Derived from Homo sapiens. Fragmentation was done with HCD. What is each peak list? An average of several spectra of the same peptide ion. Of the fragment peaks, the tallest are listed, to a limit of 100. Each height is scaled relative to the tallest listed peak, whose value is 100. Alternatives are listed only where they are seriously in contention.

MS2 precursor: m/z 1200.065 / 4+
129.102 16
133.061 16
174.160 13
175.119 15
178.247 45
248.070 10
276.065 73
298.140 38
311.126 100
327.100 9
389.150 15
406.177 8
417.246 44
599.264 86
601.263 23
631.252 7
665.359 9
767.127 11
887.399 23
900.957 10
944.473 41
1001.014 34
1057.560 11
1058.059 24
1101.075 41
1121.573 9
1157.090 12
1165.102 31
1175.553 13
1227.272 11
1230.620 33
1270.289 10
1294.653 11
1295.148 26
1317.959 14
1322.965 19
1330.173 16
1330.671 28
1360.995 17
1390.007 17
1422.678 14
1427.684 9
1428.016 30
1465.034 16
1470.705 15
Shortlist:
* DC[Carbamidomethyl]LQNSLC[Carbamidomethyl]EAEDRFGTELAQMQSLISNVEEQLSEIRADLER - very likely, 90%
PTMs: carbamidomethylation on C2 and carbamidomethylation on C8
Intensity explained: 51%
Protein's organism: Homo sapiens
Residues the ladder does not order: D1-C2, S6-L7, C8-D12, R13-L18, N27-E30, Q31-D38, L39-E40
Fragment ions: 175.119 is y1, 417.246 is y3, 665.359 is y11²⁺, 900.957 is y15²⁺, 944.473 is y16²⁺, 1001.014 is y17²⁺, 1057.560 is y18²⁺, 1101.075 is y19²⁺, 1165.102 is y20²⁺, 1230.620 is y21²⁺, 1294.653 is y22²⁺, 1330.173 is y23²⁺, 1121.573 is y29³⁺, 1322.965 is y34³⁺, 1427.684 is y37³⁺, 276.065 is b2, 389.150 is b3, 631.252 is b5, 248.070 is a2, 1058.059 is y18²⁺+i, 1295.148 is y22²⁺+i, 1330.671 is y23²⁺+i, 1428.016 is y37³⁺+i